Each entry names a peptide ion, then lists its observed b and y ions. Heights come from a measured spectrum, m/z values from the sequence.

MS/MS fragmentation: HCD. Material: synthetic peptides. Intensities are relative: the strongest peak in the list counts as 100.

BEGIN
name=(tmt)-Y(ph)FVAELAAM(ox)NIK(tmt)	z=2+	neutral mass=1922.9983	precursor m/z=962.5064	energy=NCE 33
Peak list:
> (376.2757,100) <y1>
> (473.1999,51) <b1>
> (489.3598,24) <y2>
> (603.4027,32) <y3>
> (620.2683,37) <b2>
> (719.3367,53) <b3>
> (750.4381,12) <y4>
> (790.3738,43) <b4>
> (821.4752,20) <y5>
> (892.5123,22) <y6>
> (919.4164,61) <b5>
> (1005.5964,17) <y7>
> (1032.5005,38) <b6>
> (1103.5376,33) <b7>
> (1134.6390,9) <y8>
> (1174.5747,24) <b8>
> (1205.6761,14) <y9>
> (1304.7445,5) <y10>
> (1321.6101,3) <b9>
> (1435.6531,4) <b10>
> (1451.8130,6) <y11>
> (1548.7371,5) <b11>
END

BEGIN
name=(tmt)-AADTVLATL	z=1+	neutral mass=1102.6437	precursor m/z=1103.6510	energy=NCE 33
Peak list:
> (233.1496,2) <y2>
> (301.2073,17) <b1>
> (372.2444,16) <b2>
> (487.2714,78) <b3>
> (588.3190,71) <b4>
> (687.3875,100) <b5>
> (800.4716,84) <b6>
> (871.5087,53) <b7>
> (972.5563,15) <b8>
END

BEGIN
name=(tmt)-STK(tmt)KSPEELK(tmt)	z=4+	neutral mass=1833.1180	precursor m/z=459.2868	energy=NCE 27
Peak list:
> (245.1835,12) <y2 2+>
> (301.8724,8) <b4 3+>
> (330.8831,13) <b5 3+>
> (363.2340,5) <b6 3+>
> (376.2757,100) <y1>
> (406.2482,22) <b7 3+>
> (422.7525,32) <y5 2+>
> (449.2624,24) <b8 3+>
> (452.3050,41) <b4 2+>
> (486.9571,9) <b9 3+>
> (489.3598,69) <y2>
> (495.8210,98) <b5 2+>
> (608.8687,24) <b7 2+>
> (618.4024,42) <y3>
> (673.3900,37) <b8 2+>
> (747.4450,14) <y4>
> (844.4977,29) <y5>
END

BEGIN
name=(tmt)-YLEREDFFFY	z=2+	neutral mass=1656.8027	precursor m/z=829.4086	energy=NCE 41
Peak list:
> (182.0812,7) <y1>
> (329.1496,9) <y2>
> (393.2336,24) <b1>
> (460.7556,4) <b5 2+>
> (506.3176,25) <b2>
> (518.2690,100) <b6 2+>
> (591.8033,10) <b7 2+>
> (635.3602,28) <b3>
> (665.3375,7) <b8 2+>
> (738.8717,2) <b9 2+>
> (791.4613,2) <b4>
> (920.5039,2) <b5>
> (1023.4570,8) <y7>
> (1035.5309,21) <b6>
> (1152.4996,3) <y8>
> (1182.5992,6) <b7>
> (1265.5837,7) <y9>
END

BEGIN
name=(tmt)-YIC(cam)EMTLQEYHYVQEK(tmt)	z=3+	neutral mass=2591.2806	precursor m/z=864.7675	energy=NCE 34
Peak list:
> (376.2757,71) <y1>
> (393.2336,18) <b1>
> (505.3183,37) <y2>
> (506.3176,24) <b2>
> (516.7874,37) <y6 2+>
> (598.3191,19) <y7 2+>
> (633.3769,70) <y3>
> (666.3483,12) <b3>
> (732.4453,100) <y4>
> (783.4117,4) <y10 2+>
> (795.3909,34) <b4>
> (849.3969,37) <b11 2+>
> (895.5087,95) <y5>
> (926.4313,26) <b5>
> (930.9285,15) <b12 2+>
> (980.4628,10) <b13 2+>
> (1027.4790,38) <b6>
> (1032.5675,27) <y6>
> (1044.4921,6) <b14 2+>
> (1140.5631,18) <b7>
> (1195.6309,8) <y7>
> (1268.6217,12) <b8>
> (1324.6735,8) <y8>
> (1397.6642,19) <b9>
> (1560.7275,13) <b10>
END

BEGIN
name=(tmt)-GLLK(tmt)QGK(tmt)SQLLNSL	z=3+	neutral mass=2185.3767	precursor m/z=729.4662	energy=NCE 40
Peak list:
> (132.1019,30) <y1>
> (219.1339,52) <y2>
> (287.1917,61) <b1>
> (333.1768,9) <y3>
> (400.2757,100) <b2>
> (435.8125,57) <b4 2+>
> (499.8418,39) <b5 2+>
> (513.3598,70) <b3>
> (528.3525,26) <b6 2+>
> (706.9814,22) <b7 2+>
> (750.4975,39) <b8 2+>
> (814.5267,91) <b9 2+>
> (837.5193,4) <y11 2+>
> (871.0688,30) <b10 2+>
> (894.0614,9) <y12 2+>
> (927.6108,17) <b11 2+>
> (950.6034,9) <y13 2+>
> (984.6323,17) <b12 2+>
> (998.6763,17) <b5>
> (1188.7150,13) <y9>
> (1316.7736,17) <y10>
END

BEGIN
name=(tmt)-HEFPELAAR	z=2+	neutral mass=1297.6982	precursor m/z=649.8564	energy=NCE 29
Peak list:
> (175.1190,50) <y1>
> (367.2291,60) <b1>
> (430.2773,55) <y4>
> (435.2214,46) <b5 2+>
> (491.7634,17) <b6 2+>
> (496.2717,72) <b2>
> (527.2820,31) <b7 2+>
> (643.3401,45) <b3>
> (656.3726,35) <y6>
> (803.4410,100) <y7>
> (869.4355,63) <b5>
> (932.4836,73) <y8>
> (1124.5938,46) <b8>
END

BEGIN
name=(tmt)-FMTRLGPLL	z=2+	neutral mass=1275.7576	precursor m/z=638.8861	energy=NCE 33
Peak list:
> (132.1019,7) <y1>
> (245.1860,12) <y2>
> (342.2387,65) <y3>
> (377.2386,87) <b1>
> (383.2176,70) <b4 2+>
> (399.2602,30) <y4>
> (439.7596,19) <b5 2+>
> (468.2704,27) <b6 2+>
> (508.2791,95) <b2>
> (512.3442,9) <y5>
> (516.7968,25) <b7 2+>
> (573.3387,100) <b8 2+>
> (609.3268,16) <b3>
> (765.4279,6) <b4>
> (769.4930,16) <y7>
> (900.5335,38) <y8>
> (935.5334,5) <b6>
END

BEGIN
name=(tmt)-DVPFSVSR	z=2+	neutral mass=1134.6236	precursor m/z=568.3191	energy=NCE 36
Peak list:
> (175.1190,78) <y1>
> (262.1510,7) <y2>
> (345.1971,73) <b1>
> (444.2656,62) <b2>
> (448.2514,5) <y4>
> (541.3184,7) <b3>
> (595.3198,7) <y5>
> (688.3867,32) <b4>
> (692.3726,58) <y6>
> (775.4188,52) <b5>
> (791.4410,100) <y7>
> (874.4872,13) <b6>
> (961.5192,24) <b7>
END

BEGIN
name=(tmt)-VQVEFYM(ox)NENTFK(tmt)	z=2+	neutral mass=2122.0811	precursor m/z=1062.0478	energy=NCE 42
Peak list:
> (329.2386,87) <b1>
> (376.2757,43) <y1>
> (457.2972,100) <b2>
> (523.3442,23) <y2>
> (556.3656,26) <b3>
> (624.3918,10) <y3>
> (685.4082,42) <b4>
> (738.4348,8) <y4>
> (832.4766,15) <b5>
> (867.4774,2) <y5>
> (981.5203,3) <y6>
> (995.5400,5) <b6>
END

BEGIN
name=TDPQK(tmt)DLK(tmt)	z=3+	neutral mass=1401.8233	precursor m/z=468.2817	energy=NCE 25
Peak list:
> (217.0819,18) <b2>
> (376.2757,39) <y1>
> (400.2292,6) <b5 2+>
> (481.3260,33) <y4 2+>
> (489.3598,15) <y2>
> (514.2847,9) <b7 2+>
> (545.3552,15) <y5 2+>
> (593.8817,100) <y6 2+>
> (604.3867,24) <y3>
END

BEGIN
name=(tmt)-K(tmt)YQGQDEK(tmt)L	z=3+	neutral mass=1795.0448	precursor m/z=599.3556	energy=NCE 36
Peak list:
> (132.1019,4) <y1>
> (294.2177,22) <b1 2+>
> (375.7494,25) <b2 2+>
> (439.7787,50) <b3 2+>
> (468.2894,20) <b4 2+>
> (489.3598,31) <y2>
> (532.3187,27) <b5 2+>
> (587.4281,10) <b1>
> (589.8322,100) <b6 2+>
> (618.4024,67) <y3>
> (654.3535,27) <b7 2+>
> (733.4293,23) <y4>
> (861.4879,12) <y5>
> (878.5500,8) <b3>
> (918.5094,30) <y6>
> (1046.5680,9) <y7>
> (1178.6570,14) <b6>
> (1209.6312,16) <y8>
END

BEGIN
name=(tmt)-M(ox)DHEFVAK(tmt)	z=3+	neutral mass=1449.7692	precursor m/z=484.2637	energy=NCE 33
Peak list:
> (273.6943,1) <y3 2+>
> (315.1494,38) <b3 2+>
> (376.2757,27) <y1>
> (379.6707,82) <b4 2+>
> (447.3128,100) <y2>
> (453.2049,32) <b5 2+>
> (492.2325,8) <b2>
> (502.7391,5) <b6 2+>
> (546.3813,50) <y3>
> (629.2914,15) <b3>
> (693.4497,37) <y4>
> (758.3340,6) <b4>
> (822.4922,5) <y5>
> (905.4025,1) <b5>
END